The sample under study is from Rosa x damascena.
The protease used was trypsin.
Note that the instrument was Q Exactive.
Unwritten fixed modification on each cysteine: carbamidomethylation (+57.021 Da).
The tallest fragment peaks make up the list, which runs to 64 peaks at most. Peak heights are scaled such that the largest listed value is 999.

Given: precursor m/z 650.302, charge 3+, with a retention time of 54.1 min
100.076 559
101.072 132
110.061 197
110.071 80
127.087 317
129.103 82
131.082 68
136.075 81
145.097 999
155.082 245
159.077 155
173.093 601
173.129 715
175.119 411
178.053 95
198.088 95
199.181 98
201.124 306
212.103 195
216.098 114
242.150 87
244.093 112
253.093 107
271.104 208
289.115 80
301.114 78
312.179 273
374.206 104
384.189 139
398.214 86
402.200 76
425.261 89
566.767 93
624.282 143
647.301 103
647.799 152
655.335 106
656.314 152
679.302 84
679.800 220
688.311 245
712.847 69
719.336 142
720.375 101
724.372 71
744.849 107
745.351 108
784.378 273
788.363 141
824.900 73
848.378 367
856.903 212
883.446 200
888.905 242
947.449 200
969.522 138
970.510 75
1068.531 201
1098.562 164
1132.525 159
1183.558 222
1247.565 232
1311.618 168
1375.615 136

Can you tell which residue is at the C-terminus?
Arginine (R)

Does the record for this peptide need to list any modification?
Yes. Present: oxidation on M14 and oxidation on M15.

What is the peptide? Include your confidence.
* ATGGSSIQDGQVEM(+15.99)M(+15.99)LHR - 99%

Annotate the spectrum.
immonium Q 101.07, immonium H 110.07, internal TG-CO 131.08, a2 145.10, b2-H2O 155.08, internal TG 159.08, b2 173.09, internal SI-CO 173.13, y1 175.12, internal TGG-H2O 198.09, internal SI 201.12, b3-H2O 212.10, internal TGG 216.10, internal IQ 242.15, internal QD 244.09, internal GGSS 289.12, internal QDG 301.11, y2 312.18, y3 425.26, y9++ 566.77, y10++ 624.28, y5-CH4SO 655.34, y11-CH4SO++ 656.31, y11-H2O++ 679.30, y11-NH3++ 679.80, y11++ 688.31, y5 719.34, y12++ 744.85, y12++ M+1 745.35, y6-CH4SO 784.38, y13++ 788.36, y6 848.38, y16-CH4SO++ 856.90, y7-CH4SO 883.45, y16++ 888.91, y7 947.45, y9-CH4SO 1068.53, y9 1132.53, y10-CH4SO 1183.56, y10 1247.57, y11-CH4SO 1311.62, y11 1375.62

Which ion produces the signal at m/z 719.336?
At m/z 719.336: y5, corresponding to the last 5 residues (MMLHR), charge 1+.

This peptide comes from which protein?
Alpha-mannosidase (RchiOBHm_Chr2g0099201, A0A2P6RLT0, Rosa chinensis), residues 789 to 806.

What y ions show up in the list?
y1, y2, y3, y5, y6, y7, y9, y10, y11, y12, y13 and y16.